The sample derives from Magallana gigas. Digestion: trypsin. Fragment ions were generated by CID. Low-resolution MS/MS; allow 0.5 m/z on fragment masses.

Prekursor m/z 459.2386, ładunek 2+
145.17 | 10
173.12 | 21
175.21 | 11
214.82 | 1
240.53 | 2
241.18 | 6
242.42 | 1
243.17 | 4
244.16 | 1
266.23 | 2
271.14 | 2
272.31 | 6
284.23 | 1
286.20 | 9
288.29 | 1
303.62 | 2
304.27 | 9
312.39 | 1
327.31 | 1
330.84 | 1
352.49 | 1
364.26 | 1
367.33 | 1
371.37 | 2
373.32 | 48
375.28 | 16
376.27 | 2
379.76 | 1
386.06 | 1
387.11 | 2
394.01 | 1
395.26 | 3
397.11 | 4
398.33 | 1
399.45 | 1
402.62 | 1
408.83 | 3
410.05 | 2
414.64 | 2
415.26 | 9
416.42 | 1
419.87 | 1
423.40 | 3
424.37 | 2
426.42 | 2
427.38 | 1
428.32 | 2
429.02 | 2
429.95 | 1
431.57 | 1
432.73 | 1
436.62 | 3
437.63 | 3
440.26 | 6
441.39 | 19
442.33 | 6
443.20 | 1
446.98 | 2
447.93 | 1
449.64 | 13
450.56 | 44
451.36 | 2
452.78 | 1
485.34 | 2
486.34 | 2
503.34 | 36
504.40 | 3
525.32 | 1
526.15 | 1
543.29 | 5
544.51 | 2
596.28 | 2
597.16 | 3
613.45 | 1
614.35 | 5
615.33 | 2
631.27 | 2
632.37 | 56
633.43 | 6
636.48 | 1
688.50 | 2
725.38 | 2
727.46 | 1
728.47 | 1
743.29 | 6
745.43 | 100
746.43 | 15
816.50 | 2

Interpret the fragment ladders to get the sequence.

A neutral mass of 916.463 Da follows from the precursor at m/z 459.2386 with charge 2+.

y ladder, read from the C-terminal end, beginning with water plus a proton (19.018):
y1 175.21: +156.19 = R
y2 304.27: +129.06 = E
y3 375.28: +71.01 = A
y4 503.34: +128.06 = K/Q
y5 632.37: +129.03 = E
y6 745.43: +113.06 = L/I
Delta (MH+ - last y): 172.04 = a gap that may be A + T, or D + G (this step gives no order)

Start at 1.007 (a proton) and follow the b series from the N-terminus:
b2 173.12: +172.11 = a gap that may be A + T, or D + G (this step gives no order)
b3 286.20: +113.08 = L/I
b4 415.26: +129.06 = E
b5 543.29: +128.03 = K/Q
b7 743.29: +200.00 = a gap that may be A + E, or C + P, or L/I + S, or T + V (this step gives no order)
Taking water and the last b ion from MH+ leaves 156.17 = R

That gives [172.11]LE(K/Q)AER; these steps do not settle the rest. I and L are not distinguished.

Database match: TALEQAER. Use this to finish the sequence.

TA weighs 172.085, for the gap of 172.11.
Calculated mass 916.461 Da; observed 916.463 Da.

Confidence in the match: 0.99
Peaks accounted for:
175.21,y1
304.27,y2
375.28,y3
503.34,y4
632.37,y5
745.43,y6
373.32,y6 2+
408.83,y7 2+
173.12,b2
286.20,b3
415.26,b4
543.29,b5
743.29,b7
485.34,y4-H2O
596.28,b6-H2O
725.38,b7-H2O
145.17,a2
450.56,prec-H2O 2+
376.27,y3 isotope
416.42,b4 isotope
504.40,y4 isotope
633.43,y5 isotope
746.43,y6 isotope